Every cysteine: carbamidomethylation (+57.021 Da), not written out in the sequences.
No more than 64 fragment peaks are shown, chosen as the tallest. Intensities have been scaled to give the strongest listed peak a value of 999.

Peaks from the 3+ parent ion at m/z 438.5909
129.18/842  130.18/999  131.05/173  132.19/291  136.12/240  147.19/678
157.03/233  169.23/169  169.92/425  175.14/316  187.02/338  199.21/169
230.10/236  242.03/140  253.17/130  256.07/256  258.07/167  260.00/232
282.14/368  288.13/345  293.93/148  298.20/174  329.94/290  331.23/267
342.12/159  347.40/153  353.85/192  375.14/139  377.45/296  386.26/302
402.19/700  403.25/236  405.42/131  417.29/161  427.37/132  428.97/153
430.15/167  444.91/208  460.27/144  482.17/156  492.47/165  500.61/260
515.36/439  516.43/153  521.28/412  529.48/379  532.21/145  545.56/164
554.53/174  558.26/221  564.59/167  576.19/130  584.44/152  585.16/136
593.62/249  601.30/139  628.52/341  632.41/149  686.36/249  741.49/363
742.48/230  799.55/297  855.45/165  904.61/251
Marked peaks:
147.19 y1+
331.23 y3+
402.19 y4+
515.36 y5+
628.52 y6+
741.49 y7+
904.61 y8+
521.28 y9++
593.62 y11++
129.18 b2+
686.36 b7+
799.55 b8+
492.47 b10++
584.44 b12++ or y11-H2O++
136.12 imm(Y)
403.25 y4+ isotope
516.43 y5+ isotope
Proposed sequence: GAGSHYLLLAALK
Confidence in the match: near certain, 99%
Chemical formula: C61H100N16O16
Calculated mass: 1312.7503 Da
Intensity explained: 36%
Bonds covered: 9 of 12
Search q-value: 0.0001
Stretches of unproven order: G1-A2, G3-S4, A11-L12

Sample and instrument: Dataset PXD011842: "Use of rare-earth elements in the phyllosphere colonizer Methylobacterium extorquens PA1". The sample originates from Methylorubrum extorquens PA1. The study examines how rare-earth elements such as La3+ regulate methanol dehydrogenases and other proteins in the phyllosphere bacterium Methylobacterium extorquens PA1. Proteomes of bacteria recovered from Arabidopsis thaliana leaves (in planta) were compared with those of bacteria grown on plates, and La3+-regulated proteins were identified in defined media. Sample details: strain: PA1; material: bacterial cells; setting: in planta (Arabidopsis thaliana phyllosphere). Proteins were proteolysed with trypsin. These are HCD spectra acquired on Orbitrap Fusion. Expect fragment mass errors of up to 0.5 m/z.